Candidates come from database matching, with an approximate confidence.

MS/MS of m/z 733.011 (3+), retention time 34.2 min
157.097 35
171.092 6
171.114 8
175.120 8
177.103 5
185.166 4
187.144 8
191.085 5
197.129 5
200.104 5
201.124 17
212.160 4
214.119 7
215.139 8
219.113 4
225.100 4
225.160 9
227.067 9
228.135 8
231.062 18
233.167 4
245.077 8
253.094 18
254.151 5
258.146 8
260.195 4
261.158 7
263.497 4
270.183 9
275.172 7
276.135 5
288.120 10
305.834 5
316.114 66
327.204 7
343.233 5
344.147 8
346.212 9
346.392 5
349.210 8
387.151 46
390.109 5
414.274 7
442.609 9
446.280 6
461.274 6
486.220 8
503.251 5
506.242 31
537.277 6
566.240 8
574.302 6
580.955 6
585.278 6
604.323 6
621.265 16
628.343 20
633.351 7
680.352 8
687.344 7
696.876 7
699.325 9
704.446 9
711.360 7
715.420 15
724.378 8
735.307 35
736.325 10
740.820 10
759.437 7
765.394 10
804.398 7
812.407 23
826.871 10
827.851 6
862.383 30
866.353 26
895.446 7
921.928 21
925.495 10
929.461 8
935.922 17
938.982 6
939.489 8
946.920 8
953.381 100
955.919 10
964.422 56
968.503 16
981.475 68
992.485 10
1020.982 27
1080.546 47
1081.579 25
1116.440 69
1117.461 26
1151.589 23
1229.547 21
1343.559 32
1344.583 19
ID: GVLGFAATHNLYSMNDC(+57.02)AQK (prob. 99%)
Mods: carbamidomethylation on C17 | Molecular formula: C94H145N27O30S2 | Matched intensity: 44% | Protein: N-terminal kinase-like protein (SCYL1, Q96KG9) | Location: 487-506 | Observed mass: 2196.011 Da | Stretches of unproven order: G1-V2, A7-T8, Q19-K20
Assigned peaks:
y(2): 275.172
y(3): 346.212
y(4): 506.242
y(5): 621.265
y(6): 735.307
y(7): 866.353
y(8): 953.381
y(9): 1116.440
y(10): 1229.547
y(11): 1343.559
y(12)++: 740.820
y(14)++: 826.871
y(15)++: 862.383
y(16)++: 935.922
y(17)++: 964.422
y(18)++: 1020.982
b(2): 157.097
b(3): 270.183
b(4): 327.204
b(10): 968.503
b(11): 1081.579
y(2)-NH3: 258.146
y(17)-NH3++: 955.919
internal LG: 171.114
internal AQ: 200.104
internal FA: 219.113
internal NL: 228.135
internal GFA: 276.135
internal NDC(+57.02): 390.109

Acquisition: Derived from Homo sapiens. Experimental condition: run type: fraction series; strain: Hep3B; material: cells; health: hepatocellular carcinoma; method: Q Exactive, data-dependent LC-MS/MS; fraction: fraction 15. Fragmentation was done with HCD.